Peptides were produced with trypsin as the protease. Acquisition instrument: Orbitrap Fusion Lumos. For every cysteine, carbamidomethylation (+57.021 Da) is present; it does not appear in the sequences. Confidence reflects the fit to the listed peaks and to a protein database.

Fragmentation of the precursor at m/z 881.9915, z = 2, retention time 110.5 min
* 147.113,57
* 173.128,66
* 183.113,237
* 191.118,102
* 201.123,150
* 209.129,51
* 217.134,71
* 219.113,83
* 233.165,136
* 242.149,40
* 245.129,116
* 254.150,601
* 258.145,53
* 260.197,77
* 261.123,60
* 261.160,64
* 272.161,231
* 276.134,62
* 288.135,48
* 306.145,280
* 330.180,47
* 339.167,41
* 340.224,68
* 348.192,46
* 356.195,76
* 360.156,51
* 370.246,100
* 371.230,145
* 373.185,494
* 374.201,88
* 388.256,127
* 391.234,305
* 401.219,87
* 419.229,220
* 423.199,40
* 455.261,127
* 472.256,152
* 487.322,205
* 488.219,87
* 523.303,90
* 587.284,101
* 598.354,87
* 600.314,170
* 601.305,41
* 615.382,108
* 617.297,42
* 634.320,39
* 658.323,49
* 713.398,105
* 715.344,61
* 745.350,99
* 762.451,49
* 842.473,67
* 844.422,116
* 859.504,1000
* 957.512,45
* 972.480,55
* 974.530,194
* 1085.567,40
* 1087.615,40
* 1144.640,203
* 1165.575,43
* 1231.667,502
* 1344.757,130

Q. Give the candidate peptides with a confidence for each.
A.
1. LSAFISGLDPFQVQLK | 99%

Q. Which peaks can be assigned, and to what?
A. 147.11: y1; 260.20: y2; 388.26: y3; 487.32: y4; 615.38: y5; 762.45: y6; 859.50: y7; 974.53: y8; 1087.62: y9; 1144.64: y10; 1231.67: y11; 1344.76: y12; 201.12: b2; 272.16: b3; 419.23: b4; 370.25: y3-H2O; 371.23: y3-NH3; 598.35: y5-NH3; 842.47: y7-NH3; 957.51: y8-NH3; 183.11: b2-H2O; 254.15: b3-H2O; 401.22: b4-H2O; 173.13: a2; 391.23: a4; 191.12: AF-CO internal; 217.13: PF-CO internal; 219.11: AF internal; 233.17: FI-CO internal; 242.15: QL internal; 245.13: PF internal; 258.15: ISG internal; 261.16: FI internal; 276.13: FQ internal; 288.14: SAF-H2O internal; 306.15: SAF internal; 330.18: FIS-H2O internal; 348.19: FIS internal; 356.20: QVQ internal; 360.16: DPF internal; 373.19: PFQ internal; 472.26: PFQV internal; 600.31: PFQVQ internal; 713.40: PFQVQL internal

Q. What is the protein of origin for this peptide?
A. Uncharacterized protein (g.22145, A0A1B6GCI3, Cuerna arida), residues 3017 to 3032.

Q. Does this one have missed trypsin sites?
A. There are none.

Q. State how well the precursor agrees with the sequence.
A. Theoretical m/z 881.9905; mass error +1.1 ppm.

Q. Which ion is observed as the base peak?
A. m/z 859.504 represents y7, namely the last 7 residues (PFQVQLK), charge 1+.